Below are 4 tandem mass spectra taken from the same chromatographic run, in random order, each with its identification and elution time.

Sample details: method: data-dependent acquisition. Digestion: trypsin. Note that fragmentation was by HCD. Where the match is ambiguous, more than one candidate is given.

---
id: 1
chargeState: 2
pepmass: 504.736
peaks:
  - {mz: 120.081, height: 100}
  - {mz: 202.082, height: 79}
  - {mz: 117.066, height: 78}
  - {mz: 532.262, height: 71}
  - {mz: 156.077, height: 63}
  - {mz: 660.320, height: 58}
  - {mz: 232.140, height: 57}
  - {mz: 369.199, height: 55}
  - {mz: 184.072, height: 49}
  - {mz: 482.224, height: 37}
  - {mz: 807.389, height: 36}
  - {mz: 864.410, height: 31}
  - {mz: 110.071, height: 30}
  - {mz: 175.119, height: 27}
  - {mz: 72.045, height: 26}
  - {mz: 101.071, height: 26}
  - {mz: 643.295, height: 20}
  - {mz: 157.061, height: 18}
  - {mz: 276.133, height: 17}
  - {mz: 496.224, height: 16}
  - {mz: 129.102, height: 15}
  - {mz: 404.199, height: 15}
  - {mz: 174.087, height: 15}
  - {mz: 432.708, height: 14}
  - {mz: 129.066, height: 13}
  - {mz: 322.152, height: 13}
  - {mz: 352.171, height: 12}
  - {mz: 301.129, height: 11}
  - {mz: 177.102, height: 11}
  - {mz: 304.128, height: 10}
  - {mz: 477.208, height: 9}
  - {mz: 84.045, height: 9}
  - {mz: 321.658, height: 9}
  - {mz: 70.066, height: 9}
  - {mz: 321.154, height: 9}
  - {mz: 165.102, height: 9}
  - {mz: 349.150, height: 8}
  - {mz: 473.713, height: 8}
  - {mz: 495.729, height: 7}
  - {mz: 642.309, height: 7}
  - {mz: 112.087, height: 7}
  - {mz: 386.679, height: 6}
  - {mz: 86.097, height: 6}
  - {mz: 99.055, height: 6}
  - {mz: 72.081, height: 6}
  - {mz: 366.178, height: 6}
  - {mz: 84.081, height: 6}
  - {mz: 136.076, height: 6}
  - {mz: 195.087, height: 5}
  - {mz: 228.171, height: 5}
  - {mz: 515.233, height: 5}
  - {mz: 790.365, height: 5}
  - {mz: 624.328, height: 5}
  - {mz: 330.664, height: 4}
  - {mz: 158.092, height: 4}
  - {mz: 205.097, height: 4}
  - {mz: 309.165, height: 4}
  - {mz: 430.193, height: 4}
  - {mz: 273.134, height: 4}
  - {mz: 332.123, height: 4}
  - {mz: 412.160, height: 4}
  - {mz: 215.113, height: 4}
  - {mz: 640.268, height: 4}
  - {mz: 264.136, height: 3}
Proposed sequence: (cam)-SGFQYHGR
Probability correct: 90%
Other candidates: none close
Annotated peaks: y1 +R at 175.12 | y2 +G at 232.14 | y3 +H at 369.20 | y4 +Y at 532.26 | y5 +Q at 660.32 | y5^2+ at 330.66 | y6 +F at 807.39 | y6^2+ at 404.20 | y7 +G at 864.41 | y7^2+ at 432.71 | b2 +(cam)-SG at 202.08 | b3 +F at 349.15 | b4 +Q at 477.21 | b5 +Y at 640.27 | y1-NH3 at 158.09 | y2-NH3 at 215.11 | y3-NH3 at 352.17 | y4-NH3 at 515.23 | y5-NH3 at 643.30 | y5-NH3^2+ at 322.15 | y6-NH3 at 790.37 | b2-H2O at 184.07 | a1 at 117.07 | a2 at 174.09 | a3 at 321.15 | prec-H2O^2+ at 495.73 | prec-NH3^2+ at 496.22 | int(GF-CO) at 177.10 | int(HG) at 195.09 | int(GF) at 205.10 | int(YH-CO) at 273.13 | int(FQ) at 276.13 | int(YH) at 301.13 | imm Q-NH3 at 84.05 | imm Q at 101.07 | imm H at 110.07 | imm R-NH3 at 112.09 | imm F at 120.08 | imm Y at 136.08
Retention time: 16.0 min

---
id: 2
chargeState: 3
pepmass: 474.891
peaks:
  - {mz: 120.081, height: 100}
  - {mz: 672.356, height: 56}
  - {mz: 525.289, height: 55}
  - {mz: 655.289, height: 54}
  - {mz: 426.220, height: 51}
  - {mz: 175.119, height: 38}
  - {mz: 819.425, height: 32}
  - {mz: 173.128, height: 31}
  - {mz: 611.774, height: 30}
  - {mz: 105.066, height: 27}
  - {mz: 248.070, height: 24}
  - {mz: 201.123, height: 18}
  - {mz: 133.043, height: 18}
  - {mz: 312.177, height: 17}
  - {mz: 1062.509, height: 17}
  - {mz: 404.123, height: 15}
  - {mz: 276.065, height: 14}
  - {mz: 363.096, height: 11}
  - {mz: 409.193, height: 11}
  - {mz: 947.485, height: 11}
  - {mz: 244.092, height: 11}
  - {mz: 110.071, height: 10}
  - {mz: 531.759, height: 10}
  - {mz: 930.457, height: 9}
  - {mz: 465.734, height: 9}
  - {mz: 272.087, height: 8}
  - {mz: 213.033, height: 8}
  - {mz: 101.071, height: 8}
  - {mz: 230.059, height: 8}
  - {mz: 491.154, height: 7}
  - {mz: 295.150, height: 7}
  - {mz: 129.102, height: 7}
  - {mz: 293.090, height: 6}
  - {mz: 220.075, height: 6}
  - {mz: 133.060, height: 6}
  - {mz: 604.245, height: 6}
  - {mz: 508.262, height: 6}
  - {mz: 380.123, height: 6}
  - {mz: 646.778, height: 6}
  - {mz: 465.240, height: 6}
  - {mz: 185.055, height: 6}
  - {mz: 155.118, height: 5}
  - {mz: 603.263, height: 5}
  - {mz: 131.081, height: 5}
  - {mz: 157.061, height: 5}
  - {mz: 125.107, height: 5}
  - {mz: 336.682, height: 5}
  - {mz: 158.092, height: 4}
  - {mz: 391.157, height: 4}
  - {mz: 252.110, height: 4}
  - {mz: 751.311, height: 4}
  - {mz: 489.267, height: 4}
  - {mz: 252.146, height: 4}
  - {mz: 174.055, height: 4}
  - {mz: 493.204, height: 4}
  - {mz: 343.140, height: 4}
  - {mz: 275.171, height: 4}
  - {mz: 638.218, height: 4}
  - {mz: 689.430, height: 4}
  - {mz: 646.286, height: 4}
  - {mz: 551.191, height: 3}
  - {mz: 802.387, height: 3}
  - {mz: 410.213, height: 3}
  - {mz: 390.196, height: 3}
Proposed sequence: LSC(cam)DQFFVNHR
Probability correct: 99%
Other candidates: none close
Annotated peaks: y1 +R at 175.12 | y2 +H at 312.18 | y3 +N at 426.22 | y4 +V at 525.29 | y5 +F at 672.36 | y5^2+ at 336.68 | y6 +F at 819.43 | y6^2+ at 410.21 | y7 +Q at 947.49 | y8 +D at 1062.51 | y8^2+ at 531.76 | y9^2+ +C(cam) at 611.77 | y10^2+ +S at 655.29 | b2 +LS at 201.12 | b5 +C(cam)DQ at 604.25 | b6 +F at 751.31 | y1-NH3 at 158.09 | y2-NH3 at 295.15 | y3-NH3 at 409.19 | y4-NH3 at 508.26 | y7-NH3 at 930.46 | y7-NH3^2+ at 465.73 | y9-NH3^2+ at 603.26 | y10-H2O^2+ at 646.29 | y10-NH3^2+ at 646.78 | b3-H2O at 343.14 | a2 at 173.13 | int(SC(cam)-CO) at 220.08 | int(SC(cam)-H2O) at 230.06 | int(DQ) at 244.09 | int(SC(cam)) at 248.07 | int(NH) at 252.11 | int(C(cam)D) at 276.07 | int(SC(cam)D) at 363.10 | int(C(cam)DQ) at 404.12 | int(SC(cam)DQ) at 491.15 | int(C(cam)DQF) at 551.19 | imm Q at 101.07 | imm H at 110.07 | imm F at 120.08 | imm C(cam) at 133.04
Retention time: 27.0 min

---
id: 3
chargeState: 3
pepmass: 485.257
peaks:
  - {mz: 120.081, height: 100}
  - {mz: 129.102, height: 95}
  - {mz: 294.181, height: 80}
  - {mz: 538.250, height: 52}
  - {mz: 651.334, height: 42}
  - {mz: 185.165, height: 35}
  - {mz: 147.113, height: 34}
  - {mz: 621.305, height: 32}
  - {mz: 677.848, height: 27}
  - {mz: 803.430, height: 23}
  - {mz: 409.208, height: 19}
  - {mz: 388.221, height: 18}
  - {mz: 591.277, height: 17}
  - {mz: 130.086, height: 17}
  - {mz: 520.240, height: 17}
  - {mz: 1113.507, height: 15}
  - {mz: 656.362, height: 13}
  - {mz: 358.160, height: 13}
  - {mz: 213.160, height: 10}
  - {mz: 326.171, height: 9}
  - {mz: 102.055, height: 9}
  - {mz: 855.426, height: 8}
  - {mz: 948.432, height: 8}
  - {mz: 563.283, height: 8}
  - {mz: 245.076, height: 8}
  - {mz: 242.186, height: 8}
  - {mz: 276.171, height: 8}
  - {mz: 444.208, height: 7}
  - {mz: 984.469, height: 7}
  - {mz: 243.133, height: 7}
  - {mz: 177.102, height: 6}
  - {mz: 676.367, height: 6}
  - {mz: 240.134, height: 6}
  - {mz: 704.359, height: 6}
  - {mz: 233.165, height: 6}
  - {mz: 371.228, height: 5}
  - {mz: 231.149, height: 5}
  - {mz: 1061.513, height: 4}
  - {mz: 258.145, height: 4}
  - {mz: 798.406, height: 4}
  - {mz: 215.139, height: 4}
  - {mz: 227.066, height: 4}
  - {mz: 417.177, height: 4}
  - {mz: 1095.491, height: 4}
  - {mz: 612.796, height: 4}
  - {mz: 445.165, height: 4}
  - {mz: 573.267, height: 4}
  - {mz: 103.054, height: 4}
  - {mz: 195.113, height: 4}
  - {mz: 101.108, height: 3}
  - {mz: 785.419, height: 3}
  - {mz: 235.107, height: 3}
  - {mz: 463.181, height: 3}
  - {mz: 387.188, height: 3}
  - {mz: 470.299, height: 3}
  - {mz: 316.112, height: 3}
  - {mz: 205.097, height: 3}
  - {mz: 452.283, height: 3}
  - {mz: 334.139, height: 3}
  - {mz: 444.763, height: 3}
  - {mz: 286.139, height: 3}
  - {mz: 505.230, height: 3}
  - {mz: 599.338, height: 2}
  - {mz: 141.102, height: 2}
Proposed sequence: VLKEEGFIEDFK
Probability correct: 99%
Other candidates: none close
Annotated peaks: y1 +K at 147.11 | y2 +F at 294.18 | y3 +D at 409.21 | y4 +E at 538.25 | y5 +I at 651.33 | y5^2+ at 326.17 | y6 +F at 798.41 | y7 +G at 855.43 | y8 +E at 984.47 | y9 +E at 1113.51 | y10^2+ +K at 621.31 | y11^2+ +L at 677.85 | b2 +VL at 213.16 | b4 +KE at 470.30 | b5 +E at 599.34 | b6 +G at 656.36 | b7 +F at 803.43 | y1-H2O at 129.10 | y1-NH3 at 130.09 | y2-H2O at 276.17 | y4-H2O at 520.24 | y9-H2O at 1095.49 | y10-NH3^2+ at 612.80 | b4-H2O at 452.28 | b7-H2O at 785.42 | a2 at 185.17 | int(GF-CO) at 177.10 | int(GF) at 205.10 | int(IE-CO) at 215.14 | int(ED-H2O) at 227.07 | int(KE-H2O) at 240.13 | int(LK) at 242.19 | int(IE) at 243.13 | int(ED) at 245.08 | int(KE) at 258.15 | int(EEG) at 316.11 | int(EGF) at 334.14 | int(IED) at 358.16 | int(LKE) at 371.23 | int(KEE) at 387.19 | int(KEEG) at 444.21 | int(EEGF) at 463.18 | int(FIED) at 505.23 | imm K at 101.11 | imm E at 102.06 | imm F at 120.08
Retention time: 34.7 min

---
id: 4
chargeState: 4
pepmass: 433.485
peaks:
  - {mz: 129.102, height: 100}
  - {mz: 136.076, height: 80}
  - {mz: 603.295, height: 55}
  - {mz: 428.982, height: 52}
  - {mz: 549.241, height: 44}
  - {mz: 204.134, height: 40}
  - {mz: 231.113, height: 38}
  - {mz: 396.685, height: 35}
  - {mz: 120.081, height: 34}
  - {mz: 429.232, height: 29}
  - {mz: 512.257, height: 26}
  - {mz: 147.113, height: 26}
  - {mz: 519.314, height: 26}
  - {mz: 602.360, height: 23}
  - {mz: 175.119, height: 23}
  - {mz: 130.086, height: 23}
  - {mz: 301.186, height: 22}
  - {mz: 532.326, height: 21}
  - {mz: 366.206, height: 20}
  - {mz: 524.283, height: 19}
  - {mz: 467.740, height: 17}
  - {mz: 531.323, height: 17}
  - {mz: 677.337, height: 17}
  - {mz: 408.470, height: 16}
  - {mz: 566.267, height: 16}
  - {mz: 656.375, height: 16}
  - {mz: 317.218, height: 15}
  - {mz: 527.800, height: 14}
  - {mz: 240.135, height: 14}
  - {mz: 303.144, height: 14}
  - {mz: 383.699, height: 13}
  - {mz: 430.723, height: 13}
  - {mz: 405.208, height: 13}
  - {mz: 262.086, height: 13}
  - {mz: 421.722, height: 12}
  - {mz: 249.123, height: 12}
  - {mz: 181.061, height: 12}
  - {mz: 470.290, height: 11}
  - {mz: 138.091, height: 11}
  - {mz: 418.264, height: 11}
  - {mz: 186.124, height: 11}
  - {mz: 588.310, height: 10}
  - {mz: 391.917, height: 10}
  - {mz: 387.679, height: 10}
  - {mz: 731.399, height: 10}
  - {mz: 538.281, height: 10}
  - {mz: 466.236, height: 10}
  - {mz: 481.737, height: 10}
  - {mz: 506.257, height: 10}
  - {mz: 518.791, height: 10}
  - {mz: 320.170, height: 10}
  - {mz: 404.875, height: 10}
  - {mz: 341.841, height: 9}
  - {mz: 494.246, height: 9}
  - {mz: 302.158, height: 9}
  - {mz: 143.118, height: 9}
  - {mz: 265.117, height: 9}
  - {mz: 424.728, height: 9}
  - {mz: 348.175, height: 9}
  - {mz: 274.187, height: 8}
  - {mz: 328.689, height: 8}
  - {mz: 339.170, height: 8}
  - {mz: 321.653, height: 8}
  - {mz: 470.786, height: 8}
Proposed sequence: YRNDKN(deam)GIIHTTIGK
Probability correct: 98%
Other candidates: none close
Annotated peaks: y1 +K at 147.11 | y2 +G at 204.13 | y3 +I at 317.22 | y4 +T at 418.26 | y5 +T at 519.31 | y6 +H at 656.38 | y6^2+ at 328.69 | y9^2+ +GII at 470.29 | y10^2+ +N(deam) at 527.80 | b2 +YR at 320.17 | b4 +ND at 549.24 | b5 +K at 677.34 | b5^2+ at 339.17 | b6^2+ +N(deam) at 396.69 | b8^2+ +GI at 481.74 | b9^2+ +I at 538.28 | b10^3+ +H at 404.88 | y1-H2O at 129.10 | y1-NH3 at 130.09 | y2-H2O at 186.12 | y10-H2O^2+ at 518.79 | b2-H2O at 302.16 | b2-NH3 at 303.14 | b6-H2O^2+ at 387.68 | prec-H2O^4+ at 428.98 | prec-NH3^4+ at 429.23 | imm Y at 136.08 | b10^3+ isotope at 405.21
Retention time: 17.8 min